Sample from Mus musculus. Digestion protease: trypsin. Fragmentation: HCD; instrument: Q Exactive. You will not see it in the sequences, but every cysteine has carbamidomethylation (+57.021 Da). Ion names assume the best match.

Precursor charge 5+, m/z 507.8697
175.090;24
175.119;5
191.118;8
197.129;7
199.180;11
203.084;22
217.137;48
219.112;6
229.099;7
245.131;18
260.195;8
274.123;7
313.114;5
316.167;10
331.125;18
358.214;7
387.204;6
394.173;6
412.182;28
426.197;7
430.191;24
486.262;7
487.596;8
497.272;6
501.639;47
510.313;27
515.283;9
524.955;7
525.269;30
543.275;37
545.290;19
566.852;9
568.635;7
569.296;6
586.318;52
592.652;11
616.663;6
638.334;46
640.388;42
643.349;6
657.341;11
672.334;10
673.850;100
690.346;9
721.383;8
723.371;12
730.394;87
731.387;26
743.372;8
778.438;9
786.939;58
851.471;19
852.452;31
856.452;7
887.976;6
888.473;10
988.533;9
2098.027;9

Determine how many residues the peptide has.
23 residues.

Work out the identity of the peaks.
internal AM-CO	175.090
internal FA-CO	191.118
internal AM	203.084
internal ML-CO	217.137
internal FA	219.112
internal ML	245.131
y2	260.195
internal AAM	274.123
internal AML	316.167
internal GTGD	331.125
internal MLL	358.214
internal AAML	387.204
b5-H2O	412.182
b5	430.191
y8-NH3²⁺	486.262
a6	515.283
y13³⁺	524.955
b6-H2O	525.269
b6	543.275
y9²⁺	545.290
y14³⁺	568.635
y5-NH3	569.296
y5	586.318
y10²⁺	638.334
b7-H2O	672.334
y11²⁺	673.850
b7	690.346
y12-H2O²⁺	721.383
y6	723.371
y12²⁺	730.394
b8-H2O	743.372
y13-NH3²⁺	778.438
y13²⁺	786.939
y7	851.471
y14²⁺	852.452
y15²⁺	887.976
y15²⁺ 13C	888.473
y8	988.533

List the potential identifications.
VGTGDLFAAMLLAWTHKHPDNLK [99%]

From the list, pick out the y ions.
y2, y5, y6, y7, y8, y9, y10, y11, y12, y13, y14 and y15.